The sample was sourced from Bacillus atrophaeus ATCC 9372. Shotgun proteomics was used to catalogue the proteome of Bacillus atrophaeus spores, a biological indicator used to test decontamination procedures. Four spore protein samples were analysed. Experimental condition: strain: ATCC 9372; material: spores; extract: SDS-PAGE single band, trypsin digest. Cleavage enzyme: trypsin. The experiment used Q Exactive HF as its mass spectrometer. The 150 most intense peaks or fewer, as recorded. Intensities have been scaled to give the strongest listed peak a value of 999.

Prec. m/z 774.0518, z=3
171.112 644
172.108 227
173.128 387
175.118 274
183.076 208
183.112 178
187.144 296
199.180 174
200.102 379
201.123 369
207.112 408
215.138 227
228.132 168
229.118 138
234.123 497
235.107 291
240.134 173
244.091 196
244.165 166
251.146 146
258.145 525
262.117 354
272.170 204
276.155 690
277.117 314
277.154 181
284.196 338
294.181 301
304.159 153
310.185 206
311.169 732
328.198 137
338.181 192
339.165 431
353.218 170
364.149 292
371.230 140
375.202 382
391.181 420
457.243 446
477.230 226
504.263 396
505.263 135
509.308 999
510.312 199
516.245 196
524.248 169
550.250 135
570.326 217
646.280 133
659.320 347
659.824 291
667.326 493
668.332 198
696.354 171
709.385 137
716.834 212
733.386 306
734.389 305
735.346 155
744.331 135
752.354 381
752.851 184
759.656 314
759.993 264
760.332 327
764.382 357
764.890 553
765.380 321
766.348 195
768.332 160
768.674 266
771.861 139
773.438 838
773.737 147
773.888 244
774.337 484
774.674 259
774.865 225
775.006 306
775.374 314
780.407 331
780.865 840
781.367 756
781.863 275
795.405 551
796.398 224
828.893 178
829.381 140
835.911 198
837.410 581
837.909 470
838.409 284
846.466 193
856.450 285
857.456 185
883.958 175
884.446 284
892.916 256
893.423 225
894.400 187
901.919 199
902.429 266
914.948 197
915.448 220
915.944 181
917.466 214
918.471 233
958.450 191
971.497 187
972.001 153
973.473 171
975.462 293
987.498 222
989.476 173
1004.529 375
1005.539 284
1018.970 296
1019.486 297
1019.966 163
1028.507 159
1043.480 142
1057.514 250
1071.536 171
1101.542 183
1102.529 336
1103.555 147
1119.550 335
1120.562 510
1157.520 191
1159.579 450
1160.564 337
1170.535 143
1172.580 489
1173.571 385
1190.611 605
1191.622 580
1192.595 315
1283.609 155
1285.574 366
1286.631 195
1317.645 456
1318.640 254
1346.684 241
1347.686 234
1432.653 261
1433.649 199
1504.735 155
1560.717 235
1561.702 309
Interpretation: GILSFELGADGTGGQHLYLDEK
Chance of being right: 99%
Modified residues: none
Formula: C103H158N26O35
Precursor error: -2.0 ppm
Explained intensity: 34%
Cleavages seen: 17 of 21
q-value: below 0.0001
Protein: Beta-ketoacyl-[acyl-carrier-protein] synthase III (fabH, A0ABM5LV42)
Residues: 174-195
Observed mass: 2319.134 Da
Order taken from the database: G1-I2, G11-T12, G14-Q15, E21-K22
Peak annotations: 171.112 b2; 244.091 internal-GAD; 258.145 y2-H2O; 276.155 y2; 284.196 b3; 353.218 b4-H2O; 364.149 internal-SFE; 371.230 b4; 391.181 y3; 477.230 internal-LSFE; 504.263 y4; 505.263 internal-LYLD; 659.320 y12 2+; 659.824 y12 2+ M+1; 667.326 y5; 668.332 y5 M+1; 716.834 y13 2+; 752.354 y14 2+; 752.851 y14 2+ M+1; 771.861 y15-H2O 2+; 780.407 y6; 780.865 y15 2+; 781.367 y15 2+ M+1; 781.863 y15 2+ M+2; 828.893 y16-NH3 2+; 837.410 y16 2+; 837.909 y16 2+ M+1; 838.409 y16 2+ M+2; 892.916 y17-H2O 2+; 893.423 y17-H2O 2+ M+1; 901.919 y17 2+; 902.429 y17 2+ M+1; 917.466 y7; 918.471 y7 M+1; 975.462 y18 2+; 1018.970 y19 2+; 1028.507 y8-NH3; 1102.529 y9; 1159.579 y10; 1160.564 precursor 2+; 1317.645 y12; 1318.640 y12 M+1; 1432.653 y13; 1433.649 y13 M+1; 1560.717 y15